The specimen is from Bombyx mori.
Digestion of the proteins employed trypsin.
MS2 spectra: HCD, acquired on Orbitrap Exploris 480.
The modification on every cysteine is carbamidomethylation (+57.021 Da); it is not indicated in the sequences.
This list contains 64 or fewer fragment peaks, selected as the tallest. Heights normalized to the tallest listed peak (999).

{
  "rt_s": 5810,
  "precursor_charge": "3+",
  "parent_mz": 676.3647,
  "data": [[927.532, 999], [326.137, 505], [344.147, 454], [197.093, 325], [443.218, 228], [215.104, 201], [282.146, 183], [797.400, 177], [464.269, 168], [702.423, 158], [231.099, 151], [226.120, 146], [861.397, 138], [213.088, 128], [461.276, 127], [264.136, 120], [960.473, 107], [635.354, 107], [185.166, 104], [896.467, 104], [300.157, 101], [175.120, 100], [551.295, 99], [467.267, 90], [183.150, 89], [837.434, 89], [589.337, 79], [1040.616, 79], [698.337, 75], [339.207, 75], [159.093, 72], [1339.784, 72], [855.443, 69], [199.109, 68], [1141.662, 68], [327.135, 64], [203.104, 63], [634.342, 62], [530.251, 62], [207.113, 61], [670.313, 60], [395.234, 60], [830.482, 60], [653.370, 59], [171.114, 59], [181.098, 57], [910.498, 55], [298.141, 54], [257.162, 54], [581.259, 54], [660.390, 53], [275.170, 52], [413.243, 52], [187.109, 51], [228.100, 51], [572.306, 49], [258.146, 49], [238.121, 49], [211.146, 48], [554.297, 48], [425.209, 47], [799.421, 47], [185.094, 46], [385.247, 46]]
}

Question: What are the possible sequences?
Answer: [Acetyl]-ATEVSSAPTTLPQLQSVQK
Assignment confidence: 0.99

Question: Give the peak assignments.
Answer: 927.532 is y8 | 326.137 is b3-18 | 344.147 is b3 | 197.093 is b2-18 | 443.218 is b4 | 215.104 is b2 | 282.146 is internal PTT-18 | 464.269 is y8^2 | 702.423 is y6 | 231.099 is internal TE | 226.120 is internal PQ | 213.088 is internal TE-18 | 461.276 is y4 | 300.157 is internal PTT | 467.267 is internal PQLQ | 183.150 is internal LP-28 | 589.337 is y5 | 1040.616 is y9 | 339.207 is internal LPQ | 1339.784 is y12 | 199.109 is internal PT | 1141.662 is y10 | 203.104 is internal TT | 530.251 is b5 | 670.313 is b7-18 | 830.482 is y7 | 653.370 is internal PQLQSV | 171.114 is internal PT-28 | 181.098 is internal PT-18 | 910.498 is y8-17 | 257.162 is y2-18 | 275.170 is y2 | 413.243 is internal PTTL | 187.109 is a2 | 572.306 is y5-17 | 258.146 is y2-17 | 211.146 is internal LP | 554.297 is internal PQLQS | 425.209 is b4-18 | 185.094 is internal TT-18
Looks chimeric with: IVSM[Oxidation]HALSPIVYM[Oxidation]NYVR, 3+, precursor 675.68. Ions: 175.120 is y1 | 551.295 is y4 | 698.337 is y5 | 855.443 is b8 | 861.397 is y6 | 960.473 is y7